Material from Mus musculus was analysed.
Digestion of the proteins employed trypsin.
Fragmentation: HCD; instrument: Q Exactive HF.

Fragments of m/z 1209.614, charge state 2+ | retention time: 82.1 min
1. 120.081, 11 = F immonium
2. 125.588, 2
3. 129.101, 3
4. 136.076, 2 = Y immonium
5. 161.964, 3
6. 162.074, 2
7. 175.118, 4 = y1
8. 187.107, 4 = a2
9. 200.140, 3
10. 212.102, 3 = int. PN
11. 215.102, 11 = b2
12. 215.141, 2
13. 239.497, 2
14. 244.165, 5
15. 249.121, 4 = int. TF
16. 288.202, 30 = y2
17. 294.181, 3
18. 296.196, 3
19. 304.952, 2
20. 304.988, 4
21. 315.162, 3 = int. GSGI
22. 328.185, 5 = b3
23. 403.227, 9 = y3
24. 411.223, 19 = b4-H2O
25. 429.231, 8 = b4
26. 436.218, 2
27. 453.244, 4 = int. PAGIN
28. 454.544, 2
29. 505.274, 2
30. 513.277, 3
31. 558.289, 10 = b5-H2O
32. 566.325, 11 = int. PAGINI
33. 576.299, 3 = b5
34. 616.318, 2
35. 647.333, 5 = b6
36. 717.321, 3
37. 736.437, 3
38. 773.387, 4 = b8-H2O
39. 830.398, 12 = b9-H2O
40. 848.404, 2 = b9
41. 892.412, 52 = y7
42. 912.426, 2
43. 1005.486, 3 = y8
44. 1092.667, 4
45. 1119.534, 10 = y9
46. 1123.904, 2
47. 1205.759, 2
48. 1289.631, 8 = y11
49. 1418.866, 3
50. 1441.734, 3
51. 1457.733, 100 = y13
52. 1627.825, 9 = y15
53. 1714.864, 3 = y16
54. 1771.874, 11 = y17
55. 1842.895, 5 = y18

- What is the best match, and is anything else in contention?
  DVLTFAGSGIPAGINIPNYDDLR, probability 99%

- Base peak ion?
  That's y13 at m/z 1457.733, in other words the last 13 residues (PAGINIPNYDDLR), charge 1+.

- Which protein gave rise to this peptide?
  Dipeptidyl peptidase 3 (Dpp3, Q99KK7), residues 377 to 399.

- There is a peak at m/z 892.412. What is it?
  Peak m/z 892.412 -> y7: the last 7 residues (PNYDDLR), charge 1+.